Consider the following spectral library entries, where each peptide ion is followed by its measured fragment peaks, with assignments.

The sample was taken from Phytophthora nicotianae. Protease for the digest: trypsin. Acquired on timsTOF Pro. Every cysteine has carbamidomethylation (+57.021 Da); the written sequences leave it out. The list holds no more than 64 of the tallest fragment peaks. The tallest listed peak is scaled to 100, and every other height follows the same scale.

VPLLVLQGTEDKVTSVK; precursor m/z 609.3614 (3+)
315.157/1 412.180/1 423.295/1 [b4] 480.749/1 492.674/1 494.371/1 [a5] 517.792/1 522.364/2 [b5]
538.266/2 544.985/1 555.189/3 570.662/2 572.254/2 576.474/1 591.351/2 599.794/2
600.676/2 602.304/2 603.678/2 [precursor-NH3 3+] 634.752/2 635.444/2 [b6] 659.257/2 662.432/1 678.790/1
702.895/5 707.765/2 713.288/2 723.921/1 733.405/1 749.332/2 761.429/1 763.515/3 [b7]
765.818/2 768.464/1 776.449/1 [y7] 780.954/1 782.370/1 815.977/3 820.522/1 [b8] 821.883/1
823.956/1 831.992/1 838.420/1 864.502/1 877.377/1 894.495/1 930.343/1 959.493/4
975.326/1 975.446/1 1009.478/1 1029.468/2 1045.547/1 [y10-H2O] 1063.562/3 [y10] 1190.613/3 1213.496/3
1304.733/19 1403.779/14 [y13] 1516.864/40 [y14] 1533.628/3 1629.969/36 [y15] 1726.993/100 [y16] 1785.917/2 1826.066/67 [precursor]
Chance of being right: 0.99